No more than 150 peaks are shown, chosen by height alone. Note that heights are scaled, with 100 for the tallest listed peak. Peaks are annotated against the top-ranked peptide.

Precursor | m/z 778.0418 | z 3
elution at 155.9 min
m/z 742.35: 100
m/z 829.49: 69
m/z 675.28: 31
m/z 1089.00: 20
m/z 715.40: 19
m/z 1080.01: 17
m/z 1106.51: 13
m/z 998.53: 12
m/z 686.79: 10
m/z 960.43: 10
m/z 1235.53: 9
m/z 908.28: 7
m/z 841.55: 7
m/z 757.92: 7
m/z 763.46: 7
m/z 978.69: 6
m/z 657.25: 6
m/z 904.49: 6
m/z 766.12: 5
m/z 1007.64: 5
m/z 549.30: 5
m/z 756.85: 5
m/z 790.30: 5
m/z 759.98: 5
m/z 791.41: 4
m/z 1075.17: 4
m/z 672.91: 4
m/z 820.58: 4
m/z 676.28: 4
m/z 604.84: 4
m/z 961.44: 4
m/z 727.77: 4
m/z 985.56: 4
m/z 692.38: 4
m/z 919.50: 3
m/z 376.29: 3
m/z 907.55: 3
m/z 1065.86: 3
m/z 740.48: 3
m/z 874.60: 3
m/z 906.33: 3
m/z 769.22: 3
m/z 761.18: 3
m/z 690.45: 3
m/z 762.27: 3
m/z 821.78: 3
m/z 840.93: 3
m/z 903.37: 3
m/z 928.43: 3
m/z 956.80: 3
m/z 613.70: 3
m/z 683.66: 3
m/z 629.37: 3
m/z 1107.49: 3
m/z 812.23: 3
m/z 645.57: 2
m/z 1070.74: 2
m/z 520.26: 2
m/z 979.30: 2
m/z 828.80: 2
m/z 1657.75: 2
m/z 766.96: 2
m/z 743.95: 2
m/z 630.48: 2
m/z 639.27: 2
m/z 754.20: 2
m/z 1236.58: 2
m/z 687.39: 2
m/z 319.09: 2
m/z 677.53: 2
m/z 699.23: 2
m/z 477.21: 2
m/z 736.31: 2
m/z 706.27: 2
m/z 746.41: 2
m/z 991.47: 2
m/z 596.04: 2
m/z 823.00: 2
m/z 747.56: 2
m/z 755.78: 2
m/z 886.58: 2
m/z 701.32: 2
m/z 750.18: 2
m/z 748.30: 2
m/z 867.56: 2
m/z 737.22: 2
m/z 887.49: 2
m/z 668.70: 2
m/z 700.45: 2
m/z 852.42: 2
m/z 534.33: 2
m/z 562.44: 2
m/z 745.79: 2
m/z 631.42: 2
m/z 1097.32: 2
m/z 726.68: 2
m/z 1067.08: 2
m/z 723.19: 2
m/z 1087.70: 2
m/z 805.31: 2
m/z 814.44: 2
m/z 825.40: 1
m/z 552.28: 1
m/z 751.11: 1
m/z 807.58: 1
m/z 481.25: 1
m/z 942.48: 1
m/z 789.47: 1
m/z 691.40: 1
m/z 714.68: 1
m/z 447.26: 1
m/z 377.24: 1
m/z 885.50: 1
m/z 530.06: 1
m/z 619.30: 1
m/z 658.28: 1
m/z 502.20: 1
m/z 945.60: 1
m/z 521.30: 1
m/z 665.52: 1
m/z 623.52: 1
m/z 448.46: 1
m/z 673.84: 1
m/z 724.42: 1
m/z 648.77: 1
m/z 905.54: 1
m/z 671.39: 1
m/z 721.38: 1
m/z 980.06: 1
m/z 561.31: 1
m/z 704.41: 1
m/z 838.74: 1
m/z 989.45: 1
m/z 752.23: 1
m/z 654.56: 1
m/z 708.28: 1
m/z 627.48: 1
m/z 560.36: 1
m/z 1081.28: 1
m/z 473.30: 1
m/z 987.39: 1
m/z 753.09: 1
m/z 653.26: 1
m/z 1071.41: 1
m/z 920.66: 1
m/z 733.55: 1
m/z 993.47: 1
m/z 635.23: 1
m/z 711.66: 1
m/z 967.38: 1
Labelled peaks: 319.09 = y2+ +YH; 675.28 = y6+; 790.30 = y7+ +D; 903.37 = y8+ +I; 960.43 = y9+ +G; 549.30 = y10++ +H; 613.70 = y11++ +E; 692.38 = b3+ +(tmt)-FWE; 904.49 = b5+ +VI; 1106.51 = b7+ +SD; 1235.53 = b8+ +E; 686.79 = b9++ +H; 715.40 = b10++ +G; 1657.75 = b12+ +ID; 829.49 = b12++; 928.43 = b14++ +PT; 1007.64 = b16++ +GT; 1089.00 = b17++ +Y; 657.25 = y6-H2O+; 998.53 = b16-H2O++; 1080.01 = b17-H2O++; 658.28 = y6-H2O+ M+1; 676.28 = y6+ M+1; 905.54 = b5+ M+1; 961.44 = y9+ M+1; 1107.49 = b7+ M+1; 1236.58 = b8+ M+1
Call: (tmt)-FWEVISDEHGIDPTGTYH [99%]
Molecular formula: C104[13C]4H151N24[15N]O33
Precursor neutral mass: 2331.104 Da
Termini: one end was not made by the enzyme
Order taken from the database: F1-E3, V4-I5, S6-D7, P13-T14, G15-T16

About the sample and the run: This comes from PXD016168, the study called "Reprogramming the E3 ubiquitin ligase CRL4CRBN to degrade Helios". Sample from Homo sapiens. Conditions of this sample: run type: fraction series; strain: Jurkat; material: cells; health: T-cell acute lymphoblastic leukemia cell line; time: 4 hours; tmt channels: vehicle (DMSO) x3, ALV1 1 µM, ALV2 1 µM; fraction: 6. Digestion was done with trypsin. Spectra were acquired by CID fragmentation; the instrument was Orbitrap Fusion Lumos. Low-resolution MS/MS; allow 0.5 m/z on fragment masses.